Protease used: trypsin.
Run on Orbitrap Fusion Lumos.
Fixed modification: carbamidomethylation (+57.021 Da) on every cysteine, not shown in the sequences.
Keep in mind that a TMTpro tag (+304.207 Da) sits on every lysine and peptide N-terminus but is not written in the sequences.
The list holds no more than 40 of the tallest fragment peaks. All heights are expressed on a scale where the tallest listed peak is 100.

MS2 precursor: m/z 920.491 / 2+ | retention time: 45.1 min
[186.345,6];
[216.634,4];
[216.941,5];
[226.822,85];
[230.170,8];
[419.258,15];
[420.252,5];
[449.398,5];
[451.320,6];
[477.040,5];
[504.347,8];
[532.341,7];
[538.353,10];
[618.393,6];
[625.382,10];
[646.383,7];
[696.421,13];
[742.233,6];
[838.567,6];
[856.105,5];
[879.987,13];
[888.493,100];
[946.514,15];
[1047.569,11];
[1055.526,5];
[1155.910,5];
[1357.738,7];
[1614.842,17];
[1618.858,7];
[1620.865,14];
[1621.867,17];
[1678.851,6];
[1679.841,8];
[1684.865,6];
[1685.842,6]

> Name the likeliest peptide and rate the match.
#1 NINM[Oxidation]TSYASSK (prob. 99%)

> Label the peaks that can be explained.
419.26 is b1, 451.32 is y1, 504.35 is a2, 532.34 is b2, 538.35 is y2, 618.39 is a3, 625.38 is y3, 646.38 is b3, 696.42 is y4, 888.49 is precursor-CH4SO 2+, 946.51 is y6, 1047.57 is y7

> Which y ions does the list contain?
y1, y2, y3, y4, y6 and y7.